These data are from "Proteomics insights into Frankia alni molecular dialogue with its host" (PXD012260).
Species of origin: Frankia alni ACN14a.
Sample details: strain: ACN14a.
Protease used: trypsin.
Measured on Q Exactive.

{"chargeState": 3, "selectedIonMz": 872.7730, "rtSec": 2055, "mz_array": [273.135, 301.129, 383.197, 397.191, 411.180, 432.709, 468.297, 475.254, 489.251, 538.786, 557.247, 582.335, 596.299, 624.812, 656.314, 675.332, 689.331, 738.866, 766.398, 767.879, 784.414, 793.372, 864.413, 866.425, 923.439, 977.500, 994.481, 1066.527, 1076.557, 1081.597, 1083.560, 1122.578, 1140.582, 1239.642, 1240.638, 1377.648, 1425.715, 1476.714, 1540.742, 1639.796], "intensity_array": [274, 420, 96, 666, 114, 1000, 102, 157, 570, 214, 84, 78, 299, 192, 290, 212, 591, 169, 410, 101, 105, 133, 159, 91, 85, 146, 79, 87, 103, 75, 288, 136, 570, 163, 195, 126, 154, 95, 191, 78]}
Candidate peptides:
1. HYQGAVHALVDGEVGPTTW[Oxidation]NHLAK | 90%
Modifications: oxidation on W19
Formula: C117H174N34O35
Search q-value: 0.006
Organism: Frankia alni
Measured neutral mass: 2615.297 Da
Order not shown by the fragments: H1-Y2, Q3-A5, P16-T17, H21-K24
Annotation: {"y4": 468.297, "y5 +N": 582.335, "y6 +W[Oxidation]": 784.414, "y9 +PTT": 1083.560, "y10 +G": 1140.582, "y11 +V": 1239.642, "y13 +GE": 1425.715, "y14 +D": 1540.742, "y15 +V": 1639.796, "b2 +HY": 301.129, "b5 +QGA": 557.247, "b6 +V": 656.314, "b7 +H": 793.372, "b7++": 397.191, "b8 +A": 864.413, "b8++": 432.709, "b9 +L": 977.500, "b9++": 489.251, "b10 +V": 1076.557, "b10++": 538.786, "b11++ +D": 596.299, "b12++ +G": 624.812, "b13 +E": 1377.648, "b13++": 689.331, "b14 +V": 1476.714, "b14++": 738.866, "b17++ +GPT": 866.425, "y9-NH3": 1066.527, "y10-H2O": 1122.578, "b3-H2O": 411.180, "a2": 273.135, "y11 iso1": 1240.638}